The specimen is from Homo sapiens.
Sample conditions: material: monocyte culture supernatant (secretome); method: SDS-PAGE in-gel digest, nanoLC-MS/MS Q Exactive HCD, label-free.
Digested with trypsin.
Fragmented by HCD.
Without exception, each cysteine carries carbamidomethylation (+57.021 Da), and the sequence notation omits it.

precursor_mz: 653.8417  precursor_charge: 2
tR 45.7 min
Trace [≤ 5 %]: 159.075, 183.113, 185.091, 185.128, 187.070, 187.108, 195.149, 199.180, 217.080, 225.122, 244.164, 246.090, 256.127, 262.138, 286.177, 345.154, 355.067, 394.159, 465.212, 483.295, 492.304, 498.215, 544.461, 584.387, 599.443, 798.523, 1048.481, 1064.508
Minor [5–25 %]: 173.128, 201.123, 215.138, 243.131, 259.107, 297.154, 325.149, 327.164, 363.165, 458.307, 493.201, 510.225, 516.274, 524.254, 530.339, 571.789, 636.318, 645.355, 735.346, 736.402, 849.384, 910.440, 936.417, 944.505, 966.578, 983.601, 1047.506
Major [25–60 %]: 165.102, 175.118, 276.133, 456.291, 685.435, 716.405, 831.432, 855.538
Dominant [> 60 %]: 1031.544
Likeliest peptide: FQSLN[+0.9840]ADINKR, 0.99
Error: +0.9 ppm
Share of listed intensity explained: 46%
Species: Homo sapiens
Annotated peaks:
  159.075 int(N[+0.9840]A-CO)
  173.128 int(SL-CO)
  175.118 y1+
  183.113 int(SL-H2O)
  187.070 int(N[+0.9840]A)
  201.123 int(SL)
  259.107 b2-NH3+
  276.133 b2+
  345.154 b3-H2O+
  363.165 b3+
  516.274 y9++
  530.339 y4+
  571.789 y10-NH3++
  716.405 y6+
  831.432 y7+
  944.505 y8+
  1031.544 y9+